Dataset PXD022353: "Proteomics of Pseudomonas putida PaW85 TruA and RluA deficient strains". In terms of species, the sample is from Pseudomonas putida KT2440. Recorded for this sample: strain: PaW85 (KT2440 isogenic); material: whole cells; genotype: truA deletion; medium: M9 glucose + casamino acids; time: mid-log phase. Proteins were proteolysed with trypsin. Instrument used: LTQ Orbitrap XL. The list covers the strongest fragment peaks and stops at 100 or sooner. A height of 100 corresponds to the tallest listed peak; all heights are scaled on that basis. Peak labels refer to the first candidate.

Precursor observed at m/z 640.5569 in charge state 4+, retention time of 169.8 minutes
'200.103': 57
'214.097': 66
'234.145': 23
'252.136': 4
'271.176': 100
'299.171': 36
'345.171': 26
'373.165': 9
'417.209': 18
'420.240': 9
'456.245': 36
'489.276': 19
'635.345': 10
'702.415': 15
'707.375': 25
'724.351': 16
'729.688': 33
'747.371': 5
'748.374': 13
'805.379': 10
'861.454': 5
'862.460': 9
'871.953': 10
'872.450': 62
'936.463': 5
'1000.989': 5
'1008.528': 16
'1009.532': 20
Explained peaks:
y2: 234.145
a2: 345.171
b2: 373.165
y8^2: 420.240
y7: 702.415
y19^3: 729.688
y16^2: 871.953
y17^2: 936.463
y18^2: 1000.989
Shortlist: {"WWWEESTQKEC(+57.02)GLHAGNLISK": "90%"}
PTMs: carbamidomethylation on C11 | Monoisotopic mass: 2558.2012 Da | Error: -1.1 ppm | Bond coverage: 7 of 20 | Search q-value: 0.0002 | Protein: Adenosine 5'-phosphosulfate reductase (cysH, Q88KG2) | Residues: 223-243 | Species: Pseudomonas putida | Residues the ladder does not order: S6-L13, A15-I19, S20-K21